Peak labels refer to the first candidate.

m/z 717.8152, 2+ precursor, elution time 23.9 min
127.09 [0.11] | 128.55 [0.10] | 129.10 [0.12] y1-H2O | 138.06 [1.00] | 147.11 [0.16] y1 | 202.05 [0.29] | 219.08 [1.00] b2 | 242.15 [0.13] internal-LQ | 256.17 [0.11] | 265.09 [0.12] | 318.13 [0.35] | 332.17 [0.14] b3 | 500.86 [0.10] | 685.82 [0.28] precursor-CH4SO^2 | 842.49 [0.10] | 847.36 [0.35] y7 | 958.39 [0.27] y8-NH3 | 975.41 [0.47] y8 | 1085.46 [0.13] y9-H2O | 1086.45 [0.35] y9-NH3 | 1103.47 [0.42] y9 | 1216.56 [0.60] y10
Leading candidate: AM(ox)LQQDM(diox)TGYTK, probability 35%; or other, probability 65%
Neutral mass: 1433.616 Da

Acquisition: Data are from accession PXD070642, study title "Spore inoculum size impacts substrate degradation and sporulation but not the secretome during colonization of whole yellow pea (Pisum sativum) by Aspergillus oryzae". Species in the dataset: Lathyrus oleraceus and Aspergillus oryzae RIB40. The sample: material: aqueous extract of colonized pea; time: 7 days; medium: whole yellow pea (solid-state fermentation). Protease for the digest: trypsin. The measurements were made on Orbitrap Exploris 480.